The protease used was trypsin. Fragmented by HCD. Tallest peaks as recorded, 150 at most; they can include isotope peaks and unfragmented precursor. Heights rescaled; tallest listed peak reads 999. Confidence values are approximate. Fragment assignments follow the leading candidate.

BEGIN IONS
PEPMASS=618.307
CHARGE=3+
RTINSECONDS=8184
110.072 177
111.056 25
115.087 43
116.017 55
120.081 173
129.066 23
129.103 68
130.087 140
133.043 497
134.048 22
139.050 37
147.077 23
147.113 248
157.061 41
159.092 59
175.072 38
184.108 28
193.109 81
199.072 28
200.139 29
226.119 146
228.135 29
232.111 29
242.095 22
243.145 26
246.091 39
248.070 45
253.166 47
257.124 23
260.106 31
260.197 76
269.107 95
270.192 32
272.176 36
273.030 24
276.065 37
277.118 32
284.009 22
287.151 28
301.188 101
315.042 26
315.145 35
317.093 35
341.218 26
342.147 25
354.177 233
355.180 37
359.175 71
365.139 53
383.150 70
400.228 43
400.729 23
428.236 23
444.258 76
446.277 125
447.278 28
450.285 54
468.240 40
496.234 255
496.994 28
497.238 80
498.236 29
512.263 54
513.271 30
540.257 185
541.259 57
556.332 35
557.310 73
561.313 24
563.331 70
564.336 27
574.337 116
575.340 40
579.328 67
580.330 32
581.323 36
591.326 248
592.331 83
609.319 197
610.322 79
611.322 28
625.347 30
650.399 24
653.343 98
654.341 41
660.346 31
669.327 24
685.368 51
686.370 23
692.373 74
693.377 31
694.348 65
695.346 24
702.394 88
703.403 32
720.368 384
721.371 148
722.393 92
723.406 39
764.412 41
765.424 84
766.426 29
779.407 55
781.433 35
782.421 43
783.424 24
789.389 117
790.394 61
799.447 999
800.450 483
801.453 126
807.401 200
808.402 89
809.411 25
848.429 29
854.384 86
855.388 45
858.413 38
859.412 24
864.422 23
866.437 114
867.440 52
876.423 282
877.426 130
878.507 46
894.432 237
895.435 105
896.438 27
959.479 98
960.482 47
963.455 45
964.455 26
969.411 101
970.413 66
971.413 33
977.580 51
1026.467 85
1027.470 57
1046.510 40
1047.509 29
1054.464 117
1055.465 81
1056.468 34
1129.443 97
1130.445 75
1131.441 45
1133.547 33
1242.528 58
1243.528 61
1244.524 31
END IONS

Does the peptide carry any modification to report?
Yes, the peptide carries carbamidomethylation on C9.

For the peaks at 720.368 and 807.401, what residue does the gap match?
A difference of 87.033 is observed; it matches serine (S), residue mass 87.032.

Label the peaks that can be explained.
immonium F 120.081, y1-H2O+ 129.103, y1-NH3+ 130.087, immonium C(cam) 133.043, immonium C(cam) iso1 134.048, int. SS-CO 147.077, y1+ 147.113, int. SS-H2O 157.061, immonium W 159.092, int. SS 175.072, int. PQ 226.119, int. SC[Carbamidomethyl] 248.070, b2-NH3+ 253.166, int. QQ 257.124, y2+ 260.197, b2+ 270.192, int. FE 277.118, int. QW-CO 287.151, int. QW 315.145, int. PQQ 354.177, int. PQQ iso1 355.180, y6++ 400.228, y6++ iso1 400.729, b4+ 444.258, y3+ 446.277, y3+ iso1 447.278, int. PQQW 540.257, int. PQQW iso1 541.259, y4-NH3+ 557.310, a5+ 563.331, a5+ iso1 564.336, y4+ 574.337, y4+ iso1 575.340, b5+ 591.326, b5+ iso1 592.331, int. PQQWI 653.343, int. PQQWI iso1 654.341, y5-NH3+ 685.368, y5-NH3+ iso1 686.370, a6+ 692.373, a6+ iso1 693.377, y5+ 702.394, y5+ iso1 703.403, b6+ 720.368, b6+ iso1 721.371, a7+ 779.407, y6-NH3+ 782.421, y6-NH3+ iso1 783.424, b7-H2O+ 789.389, b7-H2O+ iso1 790.394, y6+ 799.447, y6+ iso1 800.450, y6+ iso2 801.453, b7+ 807.401, b7+ iso1 808.402, b7+ iso2 809.411, a8+ 866.437, a8+ iso1 867.440, b8-H2O+ 876.423, b8-H2O+ iso1 877.426, b8+ 894.432, b8+ iso1 895.435, b8+ iso2 896.438, y7+ 959.479, y7+ iso1 960.482, a9+ 1026.467, a9+ iso1 1027.470, y8+ 1046.510, y8+ iso1 1047.509, b9+ 1054.464, b9+ iso1 1055.465, b9+ iso2 1056.468, y9+ 1133.547

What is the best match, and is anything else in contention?
#1 LRSSFESSC[Carbamidomethyl]PQQWIK 0.99

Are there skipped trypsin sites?
1; cleavage was missed after R2.